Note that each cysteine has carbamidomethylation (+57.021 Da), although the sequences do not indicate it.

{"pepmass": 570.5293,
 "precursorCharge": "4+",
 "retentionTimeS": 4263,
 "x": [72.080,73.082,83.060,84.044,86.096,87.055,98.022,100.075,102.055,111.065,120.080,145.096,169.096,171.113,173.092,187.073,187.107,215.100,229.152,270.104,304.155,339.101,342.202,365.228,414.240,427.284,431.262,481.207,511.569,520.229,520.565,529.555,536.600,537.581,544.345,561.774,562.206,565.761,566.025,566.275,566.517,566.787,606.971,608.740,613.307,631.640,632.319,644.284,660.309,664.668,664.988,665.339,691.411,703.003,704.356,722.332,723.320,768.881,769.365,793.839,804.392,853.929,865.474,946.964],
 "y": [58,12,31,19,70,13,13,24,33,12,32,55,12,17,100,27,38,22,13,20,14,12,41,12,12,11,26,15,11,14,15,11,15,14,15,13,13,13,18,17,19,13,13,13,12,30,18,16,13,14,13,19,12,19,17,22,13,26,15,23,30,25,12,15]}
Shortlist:
1) ATDVGEVAEEEFHHPEITIR: likely, 65%
Assigned peaks:
72.08 immonium V
73.08 immonium V isotope
84.04 immonium E-H2O
86.10 immonium L/I
102.06 immonium E
120.08 immonium F
145.10 a2
171.11 VA internal
173.09 b2
187.07 GE internal
270.10 b3-H2O
536.60 y13+++
566.03 p-H2O++++
566.28 p-NH3++++
631.64 y16+++
664.67 y17+++
703.00 y18+++
704.36 y11++
768.88 y12++
804.39 y13++
853.93 y14++
946.96 y16++

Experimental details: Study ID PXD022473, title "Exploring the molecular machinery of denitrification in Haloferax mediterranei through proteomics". Organism of origin: Haloferax mediterranei ATCC 33500. Recorded for this sample: strain: R-4 (ATCC 33500); material: membrane fraction (detergent micelles); genotype: wild type; treatment: anaerobic with 50 mM nitrate (denitrifying); time: 6 days anaerobic incubation; medium: 20% salt water with 0.5% yeast extract; extract: Triton X-100 solubilised membrane proteins; method: reversed-phase peptide LC, positive ESI QTOF, Auto MS/MS. The digestion used trypsin. Fragmented using CID.